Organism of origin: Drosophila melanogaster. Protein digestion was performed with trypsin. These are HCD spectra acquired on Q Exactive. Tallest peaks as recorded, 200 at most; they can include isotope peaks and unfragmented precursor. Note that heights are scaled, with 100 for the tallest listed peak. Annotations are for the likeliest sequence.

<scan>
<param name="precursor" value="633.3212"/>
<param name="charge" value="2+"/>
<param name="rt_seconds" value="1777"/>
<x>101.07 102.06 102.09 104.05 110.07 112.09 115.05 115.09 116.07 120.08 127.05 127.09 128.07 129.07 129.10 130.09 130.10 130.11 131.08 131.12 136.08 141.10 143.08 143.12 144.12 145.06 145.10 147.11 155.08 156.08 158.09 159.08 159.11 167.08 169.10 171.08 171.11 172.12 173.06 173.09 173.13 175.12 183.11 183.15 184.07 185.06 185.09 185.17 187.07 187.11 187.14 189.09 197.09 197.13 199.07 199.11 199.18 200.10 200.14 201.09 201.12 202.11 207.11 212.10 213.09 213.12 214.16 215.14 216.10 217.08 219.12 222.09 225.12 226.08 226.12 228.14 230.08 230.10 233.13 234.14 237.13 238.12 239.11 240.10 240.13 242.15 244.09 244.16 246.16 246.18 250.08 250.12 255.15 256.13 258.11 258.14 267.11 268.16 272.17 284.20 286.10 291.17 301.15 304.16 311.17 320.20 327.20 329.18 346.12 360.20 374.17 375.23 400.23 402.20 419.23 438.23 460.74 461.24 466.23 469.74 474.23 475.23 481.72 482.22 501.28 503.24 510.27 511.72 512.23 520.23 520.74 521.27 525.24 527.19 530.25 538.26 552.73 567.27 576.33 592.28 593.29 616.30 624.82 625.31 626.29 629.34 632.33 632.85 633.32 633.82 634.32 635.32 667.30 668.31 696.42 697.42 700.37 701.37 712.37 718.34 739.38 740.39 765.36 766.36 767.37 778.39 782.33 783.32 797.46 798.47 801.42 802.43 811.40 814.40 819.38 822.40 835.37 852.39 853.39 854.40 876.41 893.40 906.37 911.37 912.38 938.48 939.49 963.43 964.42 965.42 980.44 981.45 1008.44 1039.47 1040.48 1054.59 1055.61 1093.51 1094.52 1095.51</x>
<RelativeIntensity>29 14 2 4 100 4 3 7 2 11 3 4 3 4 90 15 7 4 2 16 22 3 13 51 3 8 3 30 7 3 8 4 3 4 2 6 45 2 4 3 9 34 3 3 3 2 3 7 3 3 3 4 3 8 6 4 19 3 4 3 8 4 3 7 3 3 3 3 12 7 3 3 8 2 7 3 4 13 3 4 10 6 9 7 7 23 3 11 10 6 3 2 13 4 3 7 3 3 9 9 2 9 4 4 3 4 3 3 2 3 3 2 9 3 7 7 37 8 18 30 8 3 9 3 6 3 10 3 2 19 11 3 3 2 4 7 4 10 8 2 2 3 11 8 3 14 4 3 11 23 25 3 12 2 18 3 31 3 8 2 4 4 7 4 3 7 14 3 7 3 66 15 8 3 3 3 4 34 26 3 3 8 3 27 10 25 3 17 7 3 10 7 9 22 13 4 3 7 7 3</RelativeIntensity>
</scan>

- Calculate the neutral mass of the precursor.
  First m/z − 1.00728, then × 2: 1264.628 Da.

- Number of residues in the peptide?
  10 residues.

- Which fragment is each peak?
  102.06	imm(E)
112.09	imm(R-NH3)
136.08	imm(Y)
158.09	y1-NH3
175.12	y1
199.18	a2
246.16	y2
291.17	b5-H2O++
520.23	y8++
520.74	y8++ isotope
538.26	y4
633.32	prec++
667.30	y5
668.31	y5 isotope
782.33	y6
911.37	y7
912.38	y7 isotope
1039.47	y8

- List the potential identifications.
  LIKEDEYEAR
Probability correct: 0.99

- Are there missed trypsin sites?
  Missed cleavages: 1; C-terminal to K3.

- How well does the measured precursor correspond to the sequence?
  The computed m/z is 633.3222; the error is therefore -1.6 ppm.